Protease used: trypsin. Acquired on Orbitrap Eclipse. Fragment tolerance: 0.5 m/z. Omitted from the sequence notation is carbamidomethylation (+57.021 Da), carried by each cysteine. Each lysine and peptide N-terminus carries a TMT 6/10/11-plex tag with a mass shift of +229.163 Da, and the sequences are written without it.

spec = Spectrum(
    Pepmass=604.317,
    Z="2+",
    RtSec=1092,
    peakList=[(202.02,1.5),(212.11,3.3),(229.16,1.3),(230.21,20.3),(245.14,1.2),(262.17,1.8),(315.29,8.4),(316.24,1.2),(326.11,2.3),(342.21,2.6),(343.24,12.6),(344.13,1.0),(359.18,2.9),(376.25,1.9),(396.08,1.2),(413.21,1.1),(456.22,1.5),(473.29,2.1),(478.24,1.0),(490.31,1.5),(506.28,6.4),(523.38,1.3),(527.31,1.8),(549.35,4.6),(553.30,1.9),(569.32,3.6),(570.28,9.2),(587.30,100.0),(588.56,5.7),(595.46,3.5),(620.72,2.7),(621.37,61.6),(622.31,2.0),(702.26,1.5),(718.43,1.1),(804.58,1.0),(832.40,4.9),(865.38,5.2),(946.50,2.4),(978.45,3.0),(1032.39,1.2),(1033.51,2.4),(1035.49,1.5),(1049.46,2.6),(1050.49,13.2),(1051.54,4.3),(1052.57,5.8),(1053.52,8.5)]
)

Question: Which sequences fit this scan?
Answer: IYDPNNSR (99%)

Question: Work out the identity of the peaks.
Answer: 262.17 [y2], 315.29 [a1], 343.24 [b1], 359.18 [y3-17], 473.29 [y4-17], 506.28 [b2], 569.32 [y5-18], 570.28 [y5-17], 587.30 [y5], 595.46 [prec-18^2], 621.37 [b3], 622.31 [b3 M+1], 718.43 [b4], 832.40 [b5], 865.38 [y7], 946.50 [b6], 1033.51 [b7]

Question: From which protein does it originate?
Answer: Sucrase-isomaltase, intestinal (Mgam, A0A571BF69), residues 1923 to 1930.

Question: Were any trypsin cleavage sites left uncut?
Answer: Zero missed sites.

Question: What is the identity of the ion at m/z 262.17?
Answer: The signal at m/z 262.17 is annotated y2: the last 2 residues (SR), charge 1+.